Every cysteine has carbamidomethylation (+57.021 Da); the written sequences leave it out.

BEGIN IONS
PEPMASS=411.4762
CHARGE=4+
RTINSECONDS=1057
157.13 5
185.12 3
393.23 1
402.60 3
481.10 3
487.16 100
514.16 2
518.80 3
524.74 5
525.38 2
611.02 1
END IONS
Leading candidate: AITHMEGDKLVSTIK
How sure: 0.90
Molecular formula: C71H123N19O23S
Error: -0.2 ppm
Share of listed intensity explained: 88%
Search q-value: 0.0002
Precursor neutral mass: 1641.876 Da
Explained peaks: y13+++ (487.16), y14+++ (524.74), a2 (157.13), b2 (185.12)

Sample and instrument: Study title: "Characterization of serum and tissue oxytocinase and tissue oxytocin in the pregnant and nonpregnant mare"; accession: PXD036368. The analysed material came from Equus caballus. The study characterizes oxytocinase (LNPEP) and oxytocin (OXT) in mares across reproductive states and tissues. For LC-MS/MS, SDS-PAGE gel bands at the expected molecular weights of LNPEP (about 115-150 kDa) and OXT (about 10-17 kDa) were excised from equine tissue extracts to confirm protein identity. Enzyme: trypsin. Mass spectrometer: Orbitrap Fusion. Low-resolution MS/MS; allow 0.5 m/z on fragment masses.